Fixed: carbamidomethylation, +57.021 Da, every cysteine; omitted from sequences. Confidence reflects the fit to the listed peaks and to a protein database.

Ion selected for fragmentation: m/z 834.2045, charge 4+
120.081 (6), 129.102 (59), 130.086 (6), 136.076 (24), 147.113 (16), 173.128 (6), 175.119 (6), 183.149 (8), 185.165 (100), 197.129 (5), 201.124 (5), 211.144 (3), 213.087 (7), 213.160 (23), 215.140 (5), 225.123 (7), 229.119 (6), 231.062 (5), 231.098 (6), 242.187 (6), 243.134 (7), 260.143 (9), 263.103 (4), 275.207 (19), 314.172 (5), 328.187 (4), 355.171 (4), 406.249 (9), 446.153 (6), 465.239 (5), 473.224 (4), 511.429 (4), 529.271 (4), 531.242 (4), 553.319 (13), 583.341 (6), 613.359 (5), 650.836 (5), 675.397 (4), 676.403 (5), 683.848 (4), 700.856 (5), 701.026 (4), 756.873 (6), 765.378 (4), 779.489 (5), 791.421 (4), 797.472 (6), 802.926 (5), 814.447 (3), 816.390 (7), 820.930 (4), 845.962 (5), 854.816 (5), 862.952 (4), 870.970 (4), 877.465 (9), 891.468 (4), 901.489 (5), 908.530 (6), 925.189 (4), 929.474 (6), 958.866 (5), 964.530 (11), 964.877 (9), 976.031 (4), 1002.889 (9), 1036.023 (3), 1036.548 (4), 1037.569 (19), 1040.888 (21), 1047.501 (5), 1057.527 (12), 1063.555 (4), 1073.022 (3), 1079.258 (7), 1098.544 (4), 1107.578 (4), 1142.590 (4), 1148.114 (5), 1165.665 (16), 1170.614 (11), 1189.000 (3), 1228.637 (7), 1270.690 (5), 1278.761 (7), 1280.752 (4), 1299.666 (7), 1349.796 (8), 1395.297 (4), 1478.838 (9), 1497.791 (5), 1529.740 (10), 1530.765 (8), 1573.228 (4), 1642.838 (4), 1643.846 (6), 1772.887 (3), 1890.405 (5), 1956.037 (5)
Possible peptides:
* VIDDTNITRLQLETEIEALKEELLFMKK selected as M+1 | low
* VIDDTN(deam)ITRLQLETEIEALKEELLFMKK | very low
* VIDDTNITRLQ(deam)LETEIEALKEELLFMKK | very low
Protein: Keratin, type I cytoskeletal 18 (KRT18, P05783)
Protein positions: 188-215
Fragment ions (best match):
147.11	y1
275.21	y2
406.25	y3
553.32	y4
779.49	y6
908.53	y7
1037.57	y8
1165.67	y9
583.34	y9^2+
1278.76	y10
1349.80	y11
675.40	y11^2+
1478.84	y12
976.03	y16^2+
854.82	y21^3+
1395.30	y23^2+
1040.89	y26^3+
213.16	b2
328.19	b3
129.10	y1-H2O
130.09	y1-NH3
862.95	b15-NH3^2+
185.17	a2
314.17	internal-IEA
446.15	internal-DDTN
473.22	internal-LETE
120.08	immonium F

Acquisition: The biological material was derived from Homo sapiens. Experimental condition: clinical group: histologically normal; time: fetal; material: ovary; extract: basic reversed-phase peptide fractionation; method: basic reversed-phase fractionation, LTQ Orbitrap Elite; fraction: 01. Peptides were produced with trypsin as the protease. Frag. method: HCD.